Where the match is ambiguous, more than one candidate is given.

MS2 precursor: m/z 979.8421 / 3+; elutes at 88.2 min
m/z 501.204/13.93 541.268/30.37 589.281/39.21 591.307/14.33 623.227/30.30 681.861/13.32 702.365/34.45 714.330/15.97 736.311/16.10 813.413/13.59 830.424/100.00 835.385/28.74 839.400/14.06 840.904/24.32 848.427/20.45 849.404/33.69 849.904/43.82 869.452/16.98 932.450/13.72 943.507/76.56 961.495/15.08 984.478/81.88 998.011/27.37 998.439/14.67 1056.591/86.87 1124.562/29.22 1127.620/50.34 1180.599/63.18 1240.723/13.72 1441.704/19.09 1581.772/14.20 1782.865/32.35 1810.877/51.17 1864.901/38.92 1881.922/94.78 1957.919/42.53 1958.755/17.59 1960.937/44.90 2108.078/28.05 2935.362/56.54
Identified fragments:
| m/z | ion |
|---|---|
| 541.27 | b9++ |
| 589.28 | y5+ |
| 681.86 | b12-H2O++ |
| 702.37 | y6+ |
| 830.42 | y7+ |
| 849.40 | b15++ |
| 849.90 | b15++ M+1 |
| 869.45 | b7+ |
| 932.45 | b17-H2O++ |
| 943.51 | y8+ |
| 984.48 | b8+ |
| 998.01 | b18++ |
| 1056.59 | y9+ |
| 1127.62 | y10+ |
| 1180.60 | b10+ |
| 1240.72 | y11+ |
| 1810.88 | b16+ |
| 1864.90 | b17-NH3+ |
| 1881.92 | b17+ |
| 2108.08 | b19+ |
Putative IDs: {"VIIHENYDPVSLDSDLALIQLSEEPK": "90%"}
Molecular formula: C131H209N31O45
Theoretical neutral mass: 2936.5019 Da
Mass error: +0.9 ppm
Share of listed intensity explained: 66%
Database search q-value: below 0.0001
Measured neutral mass: 2936.504 Da
Residues whose order the peaks leave open: V1-Y7, S11-D15, S22-K26
Looks chimeric with: SGGEYELVYIMNEDVLK/2 at m/z 979.97, with b6+ 623.23, b7+ 736.31, b8+ 835.39, y8+ 961.50, b9+ 998.44, y9+ 1124.56

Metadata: Digestion of the proteins employed trypsin. Analysis was carried out on timsTOF Pro.